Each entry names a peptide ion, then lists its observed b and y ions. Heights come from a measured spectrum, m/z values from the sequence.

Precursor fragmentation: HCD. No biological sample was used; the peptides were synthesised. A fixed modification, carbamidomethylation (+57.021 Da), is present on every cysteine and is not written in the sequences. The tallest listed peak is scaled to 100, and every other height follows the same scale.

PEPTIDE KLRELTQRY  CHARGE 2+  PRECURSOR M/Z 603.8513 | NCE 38
182.081	46	y1
398.287	28	b3
466.241	14	y3
513.314	76	b8++
527.330	19	b4
539.804	35	y8++
567.289	32	y4
640.414	23	b5
680.373	63	y5
741.462	17	b6
809.415	100	y6
869.520	56	b7

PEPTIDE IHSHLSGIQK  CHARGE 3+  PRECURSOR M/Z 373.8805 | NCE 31
147.113	83	y1
238.124	28	b4++
251.150	65	b2
275.171	43	y2
294.666	3	b5++
338.182	55	b3
366.693	34	b7++
388.255	10	y3
391.730	10	y7++
435.246	19	y8++
445.277	40	y4
475.241	51	b4
503.775	31	y9++
532.309	100	y5
588.325	9	b5
645.393	40	y6
675.357	4	b6
732.379	47	b7
782.452	21	y7
845.463	3	b8
869.484	16	y8

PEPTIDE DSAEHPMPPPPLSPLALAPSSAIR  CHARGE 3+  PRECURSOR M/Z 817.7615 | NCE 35
175.119	86	y1
288.203	8	y2
433.179	34	b8++
481.705	55	b9++
499.803	4	y10++
530.232	31	b10++
540.205	16	b5
548.330	7	y11++
578.758	9	b11++
630.357	100	y6
635.300	9	b12++
678.816	9	b13++
701.394	63	y7
727.343	9	b14++
768.298	29	b7
814.478	55	y8
885.515	44	y9
998.599	15	y10
1095.652	24	y11
1182.684	7	y12
1269.593	8	b12

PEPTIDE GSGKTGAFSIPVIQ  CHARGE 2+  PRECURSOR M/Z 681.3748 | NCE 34
145.061	1	b2
147.076	94	y1
260.160	100	y2
330.177	5	b4
353.680	1	b8++
359.229	2	y3
397.196	2	b9++
431.225	6	b5
453.738	1	b10++
456.282	50	y4
488.246	3	b6
502.264	3	b11++
551.798	1	b12++
559.283	10	b7
569.366	1	y5
609.348	1	y12++
706.352	10	b8
793.384	10	b9
874.503	1	y8
906.468	24	b10
1003.521	1	b11
1102.589	10	b12
1215.673	2	b13

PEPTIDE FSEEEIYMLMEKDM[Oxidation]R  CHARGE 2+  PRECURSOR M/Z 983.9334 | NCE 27
175.119	8	y1
322.154	85	y2
437.181	19	y3
493.193	12	b4
565.276	26	y4
622.235	40	b5
694.319	33	y5
735.320	27	b6
737.841	10	y11++
802.362	21	y12++
825.359	52	y6
866.883	20	y13++
898.383	9	b7
910.399	8	y14++
938.443	74	y7
1029.423	22	b8
1069.484	69	y8
1142.507	9	b9
1232.547	100	y9
1345.631	21	y10
1645.712	27	b13

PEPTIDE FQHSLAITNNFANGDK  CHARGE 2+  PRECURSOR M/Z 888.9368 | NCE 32
147.113	18	y1
262.140	13	y2
276.134	25	b2
319.161	39	y3
413.193	95	b3
433.204	61	y4
500.225	41	b4
504.241	56	y5
613.309	23	b5
637.320	3	b11++
651.310	30	y6
684.346	55	b6
751.373	78	y14++
765.353	30	y7
797.430	24	b7
879.396	33	y8
980.443	100	y9
1093.527	69	y10
1126.564	5	b10
1164.564	90	y11
1277.648	58	y12
1344.670	5	b12
1364.680	75	y13
1501.739	25	y14

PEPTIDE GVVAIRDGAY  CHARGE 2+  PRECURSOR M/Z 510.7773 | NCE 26
157.097	25	b2
182.081	24	y1
253.118	4	y2
256.166	32	b3
310.140	1	y3
327.203	15	b4
347.680	1	y6++
383.198	2	y7++
384.722	1	b8++
420.240	1	b9++
425.167	1	y4
432.732	40	y8++
440.287	3	b5
482.267	1	y9++
581.268	23	y5
596.388	5	b6
694.352	55	y6
711.415	1	b7
765.389	100	y7
768.436	4	b8
839.473	22	b9
864.457	58	y8

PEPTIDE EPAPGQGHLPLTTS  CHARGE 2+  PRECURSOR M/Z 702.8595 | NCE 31
207.098	100	y2
227.103	23	b2
298.140	15	b3
444.222	4	b9++
518.282	85	y5
549.291	6	b11++
554.293	30	y11++
580.273	3	b6
599.814	3	b12++
631.366	16	y6
637.294	2	b7
638.338	3	y13++
768.425	5	y7
774.353	14	b8
825.446	14	y8
887.437	52	b9
953.505	4	y9
1010.527	14	y10
1097.574	10	b11
1107.579	92	y11
1178.616	15	y12
1198.621	4	b12

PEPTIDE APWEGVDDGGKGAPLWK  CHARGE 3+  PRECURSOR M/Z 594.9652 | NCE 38
147.113	87	y1
169.097	56	b2
272.168	2	y4++
333.192	100	y2
355.176	16	b3
400.245	2	y7++
428.756	2	y8++
446.276	10	y3
457.266	23	y9++
484.219	12	b4
514.780	14	y10++
543.329	88	y4
572.293	16	y11++
585.265	6	b12++
614.366	12	y5
621.828	6	y12++
650.338	21	y13++
671.388	56	y6
714.859	15	y14++
799.482	9	y7
807.899	6	y15++
856.504	8	y8
913.525	25	y9
984.406	2	b10
1028.552	13	y10
1143.579	22	y11
1169.522	3	b12
1299.669	9	y13

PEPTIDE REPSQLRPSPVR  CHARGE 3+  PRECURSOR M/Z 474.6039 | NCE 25
175.119	61	y1
278.166	8	y5++
286.151	16	b2
299.651	1	b5++
356.193	2	b6++
371.240	3	y3
412.759	2	y7++
434.243	38	b7++
458.272	2	y4
470.236	4	b4
482.770	1	b8++
526.286	24	b9++
555.325	44	y5
568.830	40	y10++
598.294	17	b5
624.346	100	b11++
633.352	25	y11++
711.378	3	b6

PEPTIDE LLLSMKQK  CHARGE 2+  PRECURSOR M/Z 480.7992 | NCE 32
147.113	37	y1
227.175	59	b2
275.171	12	y2
311.173	5	y5++
340.259	2	b3
367.715	16	y6++
403.266	13	y3
424.257	14	y7++
427.292	2	b4
534.307	17	y4
621.339	63	y5
734.423	100	y6
814.486	2	b7
847.507	19	y7